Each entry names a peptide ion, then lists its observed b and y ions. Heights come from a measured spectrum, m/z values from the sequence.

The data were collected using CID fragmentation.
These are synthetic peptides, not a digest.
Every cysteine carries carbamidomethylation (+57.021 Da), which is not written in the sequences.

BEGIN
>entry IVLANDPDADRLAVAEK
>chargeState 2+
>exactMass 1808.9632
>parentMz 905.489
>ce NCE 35
|| 质荷比 || 相对强度 || 归属 ||
|| 276.155 || 1 || y_2+ ||
|| 326.244 || 5 || b_3+ ||
|| 347.193 || 6 || y_3+ ||
|| 397.281 || 5 || b_4+ ||
|| 446.261 || 4 || y_4+ ||
|| 486.777 || 2 || y_9++ ||
|| 511.324 || 2 || b_5+ ||
|| 517.298 || 3 || y_5+ ||
|| 592.817 || 22 || y_11++ ||
|| 626.351 || 28 || b_6+ ||
|| 630.382 || 3 || y_6+ ||
|| 650.331 || 1 || y_12++ ||
|| 682.862 || 2 || b_13++ ||
|| 707.352 || 4 || y_13++ ||
|| 732.396 || 2 || b_14++ ||
|| 742.871 || 7 || y_14++ ||
|| 786.483 || 16 || y_7+ ||
|| 799.413 || 32 || y_15++ ||
|| 832.436 || 3 || b_16++ ||
|| 838.430 || 7 || b_8+ ||
|| 848.947 || 6 || y_16++ ||
|| 972.547 || 18 || y_9+ ||
|| 1024.495 || 5 || b_10+ ||
|| 1087.574 || 1 || y_10+ ||
|| 1180.596 || 2 || b_11+ ||
|| 1184.627 || 100 || y_11+ ||
|| 1293.680 || 3 || b_12+ ||
|| 1299.654 || 6 || y_12+ ||
|| 1364.717 || 6 || b_13+ ||
|| 1413.697 || 7 || y_13+ ||
|| 1463.785 || 11 || b_14+ ||
|| 1484.734 || 4 || y_14+ ||
|| 1534.822 || 6 || b_15+ ||
|| 1597.818 || 2 || y_15+ ||
|| 1663.865 || 4 || b_16+ ||
END

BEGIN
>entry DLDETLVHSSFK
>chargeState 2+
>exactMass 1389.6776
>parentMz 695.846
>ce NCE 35
|| 质荷比 || 相对强度 || 归属 ||
|| 229.118 || 8 || b_2+ ||
|| 294.181 || 7 || y_2+ ||
|| 344.145 || 15 || b_3+ ||
|| 381.213 || 14 || y_3+ ||
|| 409.232 || 2 || y_7++ ||
|| 459.756 || 11 || y_8++ ||
|| 468.245 || 54 || y_4+ ||
|| 473.188 || 7 || b_4+ ||
|| 524.277 || 27 || y_9++ ||
|| 574.235 || 16 || b_5+ ||
|| 581.791 || 79 || y_10++ ||
|| 605.304 || 100 || y_5+ ||
|| 638.333 || 45 || y_11++ ||
|| 687.320 || 49 || b_6+ ||
|| 704.373 || 60 || y_6+ ||
|| 786.388 || 17 || b_7+ ||
|| 817.457 || 59 || y_7+ ||
|| 918.504 || 69 || y_8+ ||
|| 923.447 || 36 || b_8+ ||
|| 1010.479 || 12 || b_9+ ||
|| 1047.547 || 27 || y_9+ ||
|| 1097.511 || 7 || b_10+ ||
|| 1162.574 || 37 || y_10+ ||
|| 1244.579 || 8 || b_11+ ||
END

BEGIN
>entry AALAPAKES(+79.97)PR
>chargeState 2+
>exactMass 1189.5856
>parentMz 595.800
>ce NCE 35
|| 质荷比 || 相对强度 || 归属 ||
|| 175.119 || 4 || y_1+ ||
|| 256.166 || 28 || b_3+ ||
|| 272.172 || 94 || y_2+ ||
|| 327.203 || 17 || b_4+ ||
|| 384.176 || 13 || y_6++ ||
|| 424.255 || 5 || b_5+ ||
|| 432.702 || 47 || y_7++ ||
|| 439.170 || 5 || y_3+ ||
|| 468.221 || 29 || y_8++ ||
|| 495.293 || 7 || b_6+ ||
|| 508.744 || 1 || b_10++ ||
|| 524.763 || 22 || y_9++ ||
|| 560.282 || 4 || y_10++ ||
|| 568.213 || 6 || y_4+ ||
|| 623.388 || 1 || b_7+ ||
|| 696.308 || 5 || y_5+ ||
|| 752.430 || 3 || b_8+ ||
|| 767.345 || 11 || y_6+ ||
|| 864.398 || 100 || y_7+ ||
|| 919.428 || 15 || b_9+ ||
|| 935.435 || 7 || y_8+ ||
|| 1048.519 || 1 || y_9+ ||
END

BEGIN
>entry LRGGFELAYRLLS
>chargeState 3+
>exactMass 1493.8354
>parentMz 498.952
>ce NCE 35
|| 质荷比 || 相对强度 || 归属 ||
|| 219.134 || 2 || y_2+ ||
|| 326.195 || 2 || y_5++ ||
|| 330.677 || 2 || b_6++ ||
|| 332.218 || 1 || y_3+ ||
|| 361.713 || 5 || y_6++ ||
|| 387.219 || 18 || b_7++ ||
|| 418.255 || 5 || y_7++ ||
|| 422.737 || 44 || b_8++ ||
|| 488.319 || 3 || y_4+ ||
|| 582.320 || 10 || b_10++ ||
|| 638.862 || 33 || b_11++ ||
|| 651.382 || 26 || y_5+ ||
|| 660.346 || 10 || b_6+ ||
|| 695.404 || 100 || b_12++ ||
|| 722.420 || 9 || y_6+ ||
|| 773.430 || 6 || b_7+ ||
|| 844.468 || 2 || b_8+ ||
END